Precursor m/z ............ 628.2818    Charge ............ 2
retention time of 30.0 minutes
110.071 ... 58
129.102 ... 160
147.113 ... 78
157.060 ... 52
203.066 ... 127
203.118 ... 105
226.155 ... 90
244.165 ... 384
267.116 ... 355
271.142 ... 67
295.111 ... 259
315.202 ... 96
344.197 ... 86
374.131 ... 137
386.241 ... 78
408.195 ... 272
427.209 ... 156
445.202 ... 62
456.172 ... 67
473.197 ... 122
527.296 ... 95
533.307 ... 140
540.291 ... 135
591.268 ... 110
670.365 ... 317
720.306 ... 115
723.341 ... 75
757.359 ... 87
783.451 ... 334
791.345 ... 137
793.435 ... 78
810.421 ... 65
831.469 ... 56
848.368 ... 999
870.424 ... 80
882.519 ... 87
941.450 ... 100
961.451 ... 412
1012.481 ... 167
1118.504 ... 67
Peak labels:
  848.368 y8
  961.451 y9
  267.116 a2
  408.195 b3
  295.111 b2
  791.345 y7
  720.306 y6
  591.268 y5
  344.197 b3-CH4SO
Possible identities:
* M(+15.99)FIGAEC(+57.02)AGQR	high, 99%
Modifications: oxidation on M1 and carbamidomethylation on C7
Elemental formula: C51H82N16O17S2
Theoretical neutral mass: 1254.5485 Da
Error: +0.4 ppm
Explained intensity: 42%
Backbone bonds with an ion: 5 of 10
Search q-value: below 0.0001
Protein: Glycosyl hydrolase family 13 catalytic domain-containing protein (SMACR_08188, A0A8S8ZMW5)
Location: 477-487
Taxon: Sordaria macrospora
Residues whose order the peaks leave open: M1-F2, C7-R11
Further peaks fit a co-eluting peptide: SDGNVIHFAAPK [z=2] - y1 147.113, b2 203.066, y2 244.165, y3 315.202, b4 374.131, y4 386.241, b5 473.197, y5 533.307, y6 670.365, b7 723.341, y7 783.451, y8 882.519, b9 941.450, b10 1012.481

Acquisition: The sample was taken from Sordaria macrospora. Sample conditions: strain: R19027 (wild type); genotype: wild type; genome: PRJNA391581; material: mycelium; time: 7 days; medium: BMM liquid medium; method: trypsin digestion, pH 8. The protease here was trypsin.